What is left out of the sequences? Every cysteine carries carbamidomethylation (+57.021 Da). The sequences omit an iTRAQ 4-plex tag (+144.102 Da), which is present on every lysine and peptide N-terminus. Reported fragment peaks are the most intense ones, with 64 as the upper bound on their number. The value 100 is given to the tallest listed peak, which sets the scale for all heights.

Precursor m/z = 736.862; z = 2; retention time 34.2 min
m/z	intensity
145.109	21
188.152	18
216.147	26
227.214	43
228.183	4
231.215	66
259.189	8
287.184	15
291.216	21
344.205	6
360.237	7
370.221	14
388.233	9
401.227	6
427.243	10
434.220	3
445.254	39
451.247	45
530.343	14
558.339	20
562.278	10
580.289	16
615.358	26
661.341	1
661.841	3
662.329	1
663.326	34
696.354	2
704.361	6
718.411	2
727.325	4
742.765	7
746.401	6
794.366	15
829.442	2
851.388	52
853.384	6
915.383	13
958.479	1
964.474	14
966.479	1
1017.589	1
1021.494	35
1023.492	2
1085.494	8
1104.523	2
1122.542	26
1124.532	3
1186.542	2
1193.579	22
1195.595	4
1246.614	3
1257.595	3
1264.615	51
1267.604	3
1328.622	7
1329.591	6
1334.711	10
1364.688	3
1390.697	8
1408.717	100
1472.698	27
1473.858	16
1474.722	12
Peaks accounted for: 851.388 is y6-CH4SO, 451.247 is y2, 445.254 is b4, 1021.494 is y8-CH4SO, 663.326 is y4-CH4SO, 216.147 is b1, 1122.542 is y9-CH4SO, 615.358 is b6, 1193.579 is y10-CH4SO, 145.109 is tag ion, 291.216 is y1, 558.339 is b5, 188.152 is a1, 580.289 is y3, 287.184 is b2, 794.366 is y5-CH4SO, 530.343 is a5, 370.221 is b3-H2O, 964.474 is y7-CH4SO, 915.383 is y6, 427.243 is b4-H2O, 562.278 is y3-H2O, 388.233 is b3, 1085.494 is y8, 259.189 is a2, 360.237 is a3, 746.401 is b7, 727.325 is y4, 434.220 is y2-NH3, 1186.542 is y9, 718.411 is a7, 829.442 is b8-CH4SO, 958.479 is b9-CH4SO
Top hit: AATGLGMM(ox)ECK
ID confidence: confident, 99%
Mods: oxidation on M8 | Calculated monoisotopic mass: 1471.7077 Da | Matched intensity: 57% | Backbone bonds with an ion: 10 of 10 | Measured neutral mass: 1471.709 Da | Order taken from the database: none

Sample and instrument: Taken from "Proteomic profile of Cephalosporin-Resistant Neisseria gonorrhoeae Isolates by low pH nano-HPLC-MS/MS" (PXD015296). This sample is of Neisseria gonorrhoeae origin. Sample conditions: material: cells; medium: GC agar; time: 20 h growth; extract: whole-cell lysate, tryptic peptides; itraq channels: reference strain ATCC 49226 (114) and three cephalosporin-resistant clinical isolates (115, 116, 117). The digest was prepared with trypsin. Tandem mass spectra were obtained on Q Exactive.